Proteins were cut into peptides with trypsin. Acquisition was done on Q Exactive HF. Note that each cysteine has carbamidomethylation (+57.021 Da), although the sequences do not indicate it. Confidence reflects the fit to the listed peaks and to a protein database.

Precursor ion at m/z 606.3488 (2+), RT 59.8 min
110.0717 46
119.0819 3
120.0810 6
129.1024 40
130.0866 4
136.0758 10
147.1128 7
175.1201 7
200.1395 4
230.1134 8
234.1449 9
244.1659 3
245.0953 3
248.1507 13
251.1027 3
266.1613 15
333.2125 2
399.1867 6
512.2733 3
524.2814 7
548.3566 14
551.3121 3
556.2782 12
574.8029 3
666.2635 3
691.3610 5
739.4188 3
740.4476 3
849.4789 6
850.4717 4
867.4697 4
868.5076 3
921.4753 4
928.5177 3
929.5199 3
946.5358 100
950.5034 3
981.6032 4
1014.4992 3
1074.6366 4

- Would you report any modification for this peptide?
  No.

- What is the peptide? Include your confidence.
  HKPSVDILFR
Assignment confidence: high, 99%
Other candidates: n/a

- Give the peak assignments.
  110.0717 H immonium, 120.0810 F immonium, 175.1201 y1, 248.1507 b2-H2O, 266.1613 b2, 399.1867 int. PSVD, 512.2733 int. PSVDI, 548.3566 y4, 849.4789 y7, 928.5177 y8-H2O, 929.5199 y8-NH3, 946.5358 y8, 1074.6366 y9

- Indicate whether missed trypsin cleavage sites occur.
  It has none.

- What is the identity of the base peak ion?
  Ion: y8. m/z: 946.5358. Corresponds to the last 8 residues (PSVDILFR), charge 1+.